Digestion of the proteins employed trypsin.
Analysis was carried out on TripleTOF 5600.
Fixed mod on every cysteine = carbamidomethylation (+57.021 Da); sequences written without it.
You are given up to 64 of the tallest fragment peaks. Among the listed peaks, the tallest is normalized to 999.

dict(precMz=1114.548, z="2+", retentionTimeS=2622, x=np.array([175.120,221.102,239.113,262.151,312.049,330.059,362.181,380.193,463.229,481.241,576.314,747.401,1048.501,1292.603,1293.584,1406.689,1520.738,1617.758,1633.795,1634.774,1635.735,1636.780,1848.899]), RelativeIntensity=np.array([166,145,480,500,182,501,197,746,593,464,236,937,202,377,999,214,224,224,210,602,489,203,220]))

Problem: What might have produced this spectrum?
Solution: LEHTINNLSASGEN[Deamidated]LTAAESR [confident, 98%]

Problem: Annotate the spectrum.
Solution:
175.120 y1+
221.102 int. HT-H2O
239.113 int. HT
262.151 y2+
362.181 b3-H2O+
380.193 b3+
463.229 b4-H2O+
481.241 b4+
576.314 b5-H2O+
747.401 y7+
1048.501 y10+
1293.584 y13+
1406.689 y14+
1520.738 y15+
1617.758 y16-NH3+
1634.774 y16+
1848.899 y18+

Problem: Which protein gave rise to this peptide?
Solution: Flagellin (hag, P02968), residues 242 to 262.

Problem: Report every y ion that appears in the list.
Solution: y1, y2, y7, y10, y13, y14, y15, y16 and y18.

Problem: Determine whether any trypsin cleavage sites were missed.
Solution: Count: 0.